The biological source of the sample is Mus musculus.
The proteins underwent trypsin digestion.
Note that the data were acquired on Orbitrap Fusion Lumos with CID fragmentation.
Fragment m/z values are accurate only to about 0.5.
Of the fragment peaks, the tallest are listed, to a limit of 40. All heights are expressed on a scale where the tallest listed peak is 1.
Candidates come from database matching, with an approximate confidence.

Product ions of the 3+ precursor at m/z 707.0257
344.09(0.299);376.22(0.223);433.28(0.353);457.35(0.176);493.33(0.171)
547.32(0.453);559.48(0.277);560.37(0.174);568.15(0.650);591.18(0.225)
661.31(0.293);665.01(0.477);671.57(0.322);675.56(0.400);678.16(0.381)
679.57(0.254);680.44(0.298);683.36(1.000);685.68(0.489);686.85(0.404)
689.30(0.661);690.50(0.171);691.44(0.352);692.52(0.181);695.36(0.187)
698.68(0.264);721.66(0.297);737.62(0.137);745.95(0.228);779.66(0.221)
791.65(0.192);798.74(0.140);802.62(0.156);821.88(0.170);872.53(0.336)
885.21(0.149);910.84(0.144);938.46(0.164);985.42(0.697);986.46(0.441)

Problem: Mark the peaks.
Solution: 985.42 is b7; 568.15 is y8++; 665.01 is b10++; 547.32 is y3; 986.46 is b7 iso1; 678.16 is y4; 433.28 is y2; 872.53 is b14++; 721.66 is b11++; 661.31 is y4-NH3 or y10++; 591.18 is b9++; 376.22 is y1; 493.33 is b7++; 938.46 is y6

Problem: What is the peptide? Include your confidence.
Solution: (+229.16)-SFTSM(+15.99)DAPVM(+15.99)IMNGK(+229.16) - 99%

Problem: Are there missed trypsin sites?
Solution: Missed cleavages: none.

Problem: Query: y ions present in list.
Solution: y1, y2, y3, y4, y6 and y8.